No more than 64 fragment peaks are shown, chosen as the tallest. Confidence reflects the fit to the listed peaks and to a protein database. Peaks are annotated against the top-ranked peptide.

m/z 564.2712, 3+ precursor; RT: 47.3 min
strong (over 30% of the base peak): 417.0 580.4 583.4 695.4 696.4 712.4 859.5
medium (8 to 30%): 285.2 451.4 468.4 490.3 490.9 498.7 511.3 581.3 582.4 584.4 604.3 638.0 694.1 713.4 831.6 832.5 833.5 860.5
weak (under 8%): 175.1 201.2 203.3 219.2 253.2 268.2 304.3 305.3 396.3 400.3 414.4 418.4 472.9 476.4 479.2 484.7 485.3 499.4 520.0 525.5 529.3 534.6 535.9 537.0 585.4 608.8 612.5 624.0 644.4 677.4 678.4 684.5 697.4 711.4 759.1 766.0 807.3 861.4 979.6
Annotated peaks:
175.1,y(1)
304.3,y(2)
400.3,y(3)-NH3
417.0,y(6)++
468.4,b(1)
498.7,b(5)++
580.4,y(4)
581.3,y(4) 13C
583.4,b(2)
584.4,b(2) 13C
612.5,y(9)++
638.0,b(7)++
678.4,y(5)-NH3
684.5,a(3)
695.4,y(5)
696.4,y(5) 13C
712.4,b(3)
713.4,b(3) 13C
831.6,a(4)
832.5,y(6)
833.5,y(6) 13C
859.5,b(4)
860.5,b(4) 13C
979.6,y(7)
Interpretation: [+304.2054]-YDEFHDYLER, 0.99
Formula: C70[13C]7H107N18[15N]O24; Intensity explained: 72%; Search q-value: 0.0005

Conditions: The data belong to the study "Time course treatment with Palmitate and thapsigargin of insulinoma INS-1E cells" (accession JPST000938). The sample material stems from Rattus rattus. The sample: material: INS-1E insulinoma cells; strain: INS-1E. Proteolysis: trypsin. Spectra from LTQ Orbitrap Velos, fragmentation method CID. Fragment m/z values are accurate only to about 0.5.